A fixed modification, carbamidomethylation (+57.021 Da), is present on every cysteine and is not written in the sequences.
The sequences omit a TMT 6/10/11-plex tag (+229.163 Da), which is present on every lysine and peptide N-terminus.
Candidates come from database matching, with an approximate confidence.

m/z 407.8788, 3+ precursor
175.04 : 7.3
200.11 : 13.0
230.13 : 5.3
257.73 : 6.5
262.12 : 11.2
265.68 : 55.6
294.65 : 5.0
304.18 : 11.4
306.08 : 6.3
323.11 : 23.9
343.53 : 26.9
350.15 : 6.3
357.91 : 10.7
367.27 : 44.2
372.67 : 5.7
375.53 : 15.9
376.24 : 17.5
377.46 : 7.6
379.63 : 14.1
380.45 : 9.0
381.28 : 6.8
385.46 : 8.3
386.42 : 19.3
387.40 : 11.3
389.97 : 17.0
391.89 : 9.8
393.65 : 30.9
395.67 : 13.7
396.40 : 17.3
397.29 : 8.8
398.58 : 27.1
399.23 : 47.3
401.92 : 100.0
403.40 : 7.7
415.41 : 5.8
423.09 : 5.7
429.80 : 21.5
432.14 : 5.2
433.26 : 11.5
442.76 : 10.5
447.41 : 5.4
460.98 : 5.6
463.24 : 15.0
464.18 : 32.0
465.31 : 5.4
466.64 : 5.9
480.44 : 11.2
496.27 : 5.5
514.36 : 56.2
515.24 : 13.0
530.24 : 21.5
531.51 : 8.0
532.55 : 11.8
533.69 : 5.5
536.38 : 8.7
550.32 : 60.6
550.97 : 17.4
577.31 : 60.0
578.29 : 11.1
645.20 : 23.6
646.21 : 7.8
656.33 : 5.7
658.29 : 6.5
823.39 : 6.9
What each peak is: 175.04 -> y1; 262.12 -> y2; 399.23 -> y3; 200.11 -> y3^2+; 514.36 -> y4; 257.73 -> y4^2+; 645.20 -> y5; 323.11 -> y5^2+; 379.63 -> y6^2+; 415.41 -> y7^2+; 464.18 -> b2; 577.31 -> b3; 823.39 -> b5; 496.27 -> y4-H2O; 401.92 -> prec-H2O^3+; 465.31 -> b2 isotope; 515.24 -> y4 isotope; 578.29 -> b3 isotope; 646.21 -> y5 isotope
Match: YAIMDHSR (prob. 0.99)
Modified residues: only the fixed ones; Formula: C50[13C]4H85N14[15N]O15S; Matched intensity: 41%; Bond coverage: 7 of 7; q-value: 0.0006; Protein match: Apolipoprotein B-100 (Apob, Q7TMA5); Residues: 440-447; Protein's organism: Rattus norvegicus; Neutral mass: 1220.615 Da; Cleavage: one end was not made by the enzyme; Order not shown by the fragments: none

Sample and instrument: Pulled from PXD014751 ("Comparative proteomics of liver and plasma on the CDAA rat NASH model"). The sample under study is from Rattus norvegicus. Sample details: strain: Han Wistar (RjHan:WI); time: 12 weeks on diet; diet: CDAA and CSAA animals mixed in one TMT plex. Proteins were digested with trypsin. Note that the data were acquired on Orbitrap Fusion Lumos with CID fragmentation. Fragment masses are of low resolution, good to about 0.5 m/z.